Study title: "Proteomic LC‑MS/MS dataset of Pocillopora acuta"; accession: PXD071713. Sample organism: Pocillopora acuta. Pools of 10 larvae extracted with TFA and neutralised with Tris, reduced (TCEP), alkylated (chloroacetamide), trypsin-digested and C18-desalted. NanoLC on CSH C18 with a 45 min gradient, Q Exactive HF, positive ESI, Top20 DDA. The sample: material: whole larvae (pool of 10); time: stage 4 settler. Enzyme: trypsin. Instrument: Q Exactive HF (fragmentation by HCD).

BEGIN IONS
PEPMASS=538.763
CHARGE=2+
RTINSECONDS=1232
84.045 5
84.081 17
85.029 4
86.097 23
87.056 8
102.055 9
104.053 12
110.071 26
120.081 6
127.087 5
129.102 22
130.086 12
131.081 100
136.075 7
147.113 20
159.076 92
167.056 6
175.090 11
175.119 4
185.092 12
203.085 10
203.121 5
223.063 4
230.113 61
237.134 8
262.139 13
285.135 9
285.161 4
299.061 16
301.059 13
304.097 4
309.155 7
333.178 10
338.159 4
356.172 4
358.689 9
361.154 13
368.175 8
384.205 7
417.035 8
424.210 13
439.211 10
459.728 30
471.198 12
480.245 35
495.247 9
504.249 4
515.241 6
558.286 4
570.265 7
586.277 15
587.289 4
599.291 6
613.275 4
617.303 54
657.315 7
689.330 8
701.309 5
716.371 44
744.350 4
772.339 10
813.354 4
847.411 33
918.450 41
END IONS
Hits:
- SAAMVHFADK, 0.99
Elemental formula: C47H73N13O14S; Calculated monoisotopic mass: 1075.5121 Da; Explained intensity: 78%; Cleavages seen: 9 of 9; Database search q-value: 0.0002; Residues whose order the peaks leave open: none
Peak labels: y1 at 147.113, y2 at 262.139, y3 at 333.178, y4 at 480.245, y5 at 617.303, y5^2 at 309.155, y6 at 716.371, y6^2 at 358.689, y7 at 847.411, y7^2 at 424.210, y8 at 918.450, y8^2 at 459.728, y9^2 at 495.247, b2 at 159.076, b3 at 230.113, b4 at 361.154, b7 at 744.350, y1-H2O at 129.102, y1-NH3 at 130.086, y5-H2O at 599.291, a2 at 131.081, int. AM-CO at 175.090, int. AM at 203.085, int. VH at 237.134, int. HF at 285.135, int. HFA at 356.172, int. MVH at 368.175, int. VHF at 384.205, int. AMVH at 439.211, int. HFAD at 471.198, int. MVHF at 515.241, imm. K-NH3 at 84.081, imm. M at 104.053, imm. H at 110.071, imm. F at 120.081